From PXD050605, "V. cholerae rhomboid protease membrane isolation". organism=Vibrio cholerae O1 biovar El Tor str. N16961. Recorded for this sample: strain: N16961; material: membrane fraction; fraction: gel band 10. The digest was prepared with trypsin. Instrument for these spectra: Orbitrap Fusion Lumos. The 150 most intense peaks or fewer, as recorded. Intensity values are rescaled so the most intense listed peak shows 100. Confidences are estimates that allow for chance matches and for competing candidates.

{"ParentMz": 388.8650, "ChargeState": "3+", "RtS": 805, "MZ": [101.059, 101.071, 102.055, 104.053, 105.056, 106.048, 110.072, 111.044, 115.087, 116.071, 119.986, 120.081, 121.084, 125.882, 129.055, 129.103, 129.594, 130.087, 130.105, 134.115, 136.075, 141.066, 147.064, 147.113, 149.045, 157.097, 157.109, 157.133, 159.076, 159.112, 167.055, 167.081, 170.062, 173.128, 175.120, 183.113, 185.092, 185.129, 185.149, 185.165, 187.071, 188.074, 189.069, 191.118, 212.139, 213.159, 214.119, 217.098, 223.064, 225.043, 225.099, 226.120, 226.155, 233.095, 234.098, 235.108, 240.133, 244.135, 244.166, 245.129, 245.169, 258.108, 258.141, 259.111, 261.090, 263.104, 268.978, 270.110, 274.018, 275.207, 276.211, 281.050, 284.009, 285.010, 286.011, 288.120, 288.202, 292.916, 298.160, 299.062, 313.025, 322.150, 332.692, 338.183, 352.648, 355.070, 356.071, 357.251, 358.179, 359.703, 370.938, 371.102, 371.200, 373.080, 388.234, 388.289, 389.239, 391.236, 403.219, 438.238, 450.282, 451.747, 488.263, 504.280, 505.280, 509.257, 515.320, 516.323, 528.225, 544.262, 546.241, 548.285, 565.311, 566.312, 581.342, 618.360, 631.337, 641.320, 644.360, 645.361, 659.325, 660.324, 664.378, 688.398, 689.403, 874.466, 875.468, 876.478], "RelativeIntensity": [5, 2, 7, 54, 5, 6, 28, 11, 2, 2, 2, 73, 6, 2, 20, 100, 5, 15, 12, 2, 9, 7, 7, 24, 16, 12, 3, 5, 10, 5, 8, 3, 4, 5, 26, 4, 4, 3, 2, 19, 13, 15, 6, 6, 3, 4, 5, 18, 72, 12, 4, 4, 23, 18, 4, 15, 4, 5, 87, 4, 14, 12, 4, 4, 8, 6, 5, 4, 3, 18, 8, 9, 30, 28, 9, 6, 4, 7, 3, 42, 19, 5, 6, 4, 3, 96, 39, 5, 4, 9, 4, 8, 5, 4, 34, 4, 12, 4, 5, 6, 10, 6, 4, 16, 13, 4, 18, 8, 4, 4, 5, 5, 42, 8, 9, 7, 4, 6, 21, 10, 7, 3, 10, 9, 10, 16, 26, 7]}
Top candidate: FDPSHHSLPK - very strong, 99%
Molecular formula: C53H77N15O15 | Theoretical neutral mass: 1163.5724 Da | Matched intensity: 28% | Precursor neutral mass: 1163.573 Da
Peaks accounted for:
  110.072 imm H
  120.081 imm F
  121.084 imm F isotope
  129.103 y1-H2O
  130.087 y1-NH3
  130.105 y1-H2O isotope
  147.113 y1
  226.155 y2-H2O
  235.108 a2
  244.166 y2
  245.169 y2 isotope
  263.104 b2
  322.150 internal PSH
  338.183 internal HSL
  357.251 y3
  359.703 y6++
  403.219 y7++
  451.747 y8++
  509.257 y9++
  546.241 internal PSHHS
  581.342 y5
  659.325 internal PSHHSL
  660.324 internal PSHHSL isotope